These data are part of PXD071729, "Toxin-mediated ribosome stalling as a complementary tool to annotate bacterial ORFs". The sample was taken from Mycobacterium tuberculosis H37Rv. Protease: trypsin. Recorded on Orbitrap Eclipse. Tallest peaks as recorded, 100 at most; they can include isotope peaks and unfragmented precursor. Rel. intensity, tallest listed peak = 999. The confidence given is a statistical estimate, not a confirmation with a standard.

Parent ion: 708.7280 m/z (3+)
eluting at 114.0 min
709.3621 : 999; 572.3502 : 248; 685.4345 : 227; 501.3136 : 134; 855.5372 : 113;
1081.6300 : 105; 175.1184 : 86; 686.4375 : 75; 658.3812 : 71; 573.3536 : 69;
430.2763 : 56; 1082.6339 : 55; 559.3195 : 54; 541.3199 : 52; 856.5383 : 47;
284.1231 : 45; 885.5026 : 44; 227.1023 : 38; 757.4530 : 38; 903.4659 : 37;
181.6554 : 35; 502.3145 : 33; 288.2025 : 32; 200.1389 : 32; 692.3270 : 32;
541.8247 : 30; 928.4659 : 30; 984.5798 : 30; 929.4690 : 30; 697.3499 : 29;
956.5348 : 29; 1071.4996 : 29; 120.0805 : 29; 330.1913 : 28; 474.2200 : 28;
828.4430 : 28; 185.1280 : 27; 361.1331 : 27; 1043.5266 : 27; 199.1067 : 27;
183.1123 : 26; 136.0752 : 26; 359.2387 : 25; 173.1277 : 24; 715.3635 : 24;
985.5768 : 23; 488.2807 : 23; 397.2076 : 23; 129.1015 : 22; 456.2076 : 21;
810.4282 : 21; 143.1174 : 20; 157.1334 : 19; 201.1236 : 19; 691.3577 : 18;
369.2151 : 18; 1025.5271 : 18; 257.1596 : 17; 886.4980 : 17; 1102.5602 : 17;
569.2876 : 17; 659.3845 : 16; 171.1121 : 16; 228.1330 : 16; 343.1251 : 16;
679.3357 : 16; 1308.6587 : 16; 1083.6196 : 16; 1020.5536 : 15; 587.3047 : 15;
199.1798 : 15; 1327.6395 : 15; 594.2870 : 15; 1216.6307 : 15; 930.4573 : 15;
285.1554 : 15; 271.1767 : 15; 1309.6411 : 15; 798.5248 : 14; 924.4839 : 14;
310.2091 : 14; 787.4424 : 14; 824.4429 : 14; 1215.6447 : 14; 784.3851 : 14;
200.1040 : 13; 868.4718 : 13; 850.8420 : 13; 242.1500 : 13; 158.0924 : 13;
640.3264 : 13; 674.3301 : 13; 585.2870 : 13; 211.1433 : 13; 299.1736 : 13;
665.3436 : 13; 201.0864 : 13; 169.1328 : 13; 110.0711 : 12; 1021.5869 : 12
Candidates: {"SGTDLLAGIGGTPEGIIAAAAIR": 0.99}
Mods: none; Formula: C92H158N26O31; Theoretical neutral mass: 2123.1586 Da; Mass error: +1.7 ppm; Explained intensity: 49%; Bonds covered: 16 of 22; Source protein: Fructose-1,6-bisphosphatase class 2 (glpX, P9WN21); Position in protein: 229-251; Species: Mycobacterium tuberculosis; Observed mass: 2123.162 Da; Termini: one end was not made by the enzyme
Fragment matches: 572.3502 (y6); 685.4345 (y7); 501.3136 (y5); 855.5372 (y9); 1081.6300 (y11); 175.1184 (y1); 686.4375 (y7 isotope); 573.3536 (y6 isotope); 430.2763 (y4); 1082.6339 (y11 isotope); 541.3199 (y11 2+); 856.5383 (y9 isotope); 284.1231 (internal PEG); 227.1023 (internal PE); 502.3145 (y5 isotope); 288.2025 (y2); 541.8247 (y11 2+ isotope); 984.5798 (y10); 697.3499 (b8-H2O); 474.2200 (b5); 828.4430 (b9); 185.1280 (internal LA); 361.1331 (b4); 1043.5266 (b12); 199.1067 (internal TP); 359.2387 (y3); 715.3635 (b8); 985.5768 (y10 isotope); 397.2076 (internal PEGI); 456.2076 (b5-H2O); 810.4282 (b9-H2O); 143.1174 (internal GI-CO); 157.1334 (internal LA-CO); 1025.5271 (b12-H2O); 569.2876 (b6-H2O); 171.1121 (internal GI); 228.1330 (internal GIG); 343.1251 (b4-H2O); 587.3047 (b6); 285.1554 (internal GIGG); 271.1767 (y2-NH3); 798.5248 (y8); 924.4839 (b11-H2O); 242.1500 (internal LAG); 158.0924 (y1-NH3); 640.3264 (b7-H2O)